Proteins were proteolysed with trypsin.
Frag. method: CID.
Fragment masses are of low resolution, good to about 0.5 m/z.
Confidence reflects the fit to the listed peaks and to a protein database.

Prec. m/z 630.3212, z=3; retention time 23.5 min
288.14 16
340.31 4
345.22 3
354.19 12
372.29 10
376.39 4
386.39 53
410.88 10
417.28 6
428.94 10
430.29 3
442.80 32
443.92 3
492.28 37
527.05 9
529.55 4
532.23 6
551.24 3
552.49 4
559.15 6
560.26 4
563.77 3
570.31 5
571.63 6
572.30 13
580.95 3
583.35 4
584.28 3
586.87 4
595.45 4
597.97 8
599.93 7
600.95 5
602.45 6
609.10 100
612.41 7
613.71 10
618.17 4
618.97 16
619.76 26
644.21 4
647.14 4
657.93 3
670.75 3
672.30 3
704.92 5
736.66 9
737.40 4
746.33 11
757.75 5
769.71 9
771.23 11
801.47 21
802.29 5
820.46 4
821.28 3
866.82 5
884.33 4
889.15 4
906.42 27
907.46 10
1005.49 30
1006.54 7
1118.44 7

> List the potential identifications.
- [+229.1629]-M[+15.9949]QEHIVC[+57.0215]LTDEIR (confidence 0.98)

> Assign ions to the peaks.
y2 (288.14), b4^2+ (386.39), y3 (417.28), b5^2+ (442.80), b6^2+ (492.28), y4 (532.23), b7^2+ (572.30), b10^2+ (736.66), y6 (746.33), b4 (771.23), b11^2+ (801.47), b5 (884.33), y7 (906.42), y7 isotope (907.46), y8 (1005.49), y8 isotope (1006.54), y9 (1118.44)

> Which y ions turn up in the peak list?
y2, y3, y4, y6, y7, y8 and y9.

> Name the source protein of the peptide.
Centrosomal protein of 97 kDa (CEP97, Q8IW35), residues 593 to 605.

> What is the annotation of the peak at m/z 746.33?
The identity of the m/z 746.33 peak is y6: the last 6 residues (LTDEIR), charge 1+.

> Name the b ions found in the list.
b4, b5, b6, b7, b10 and b11.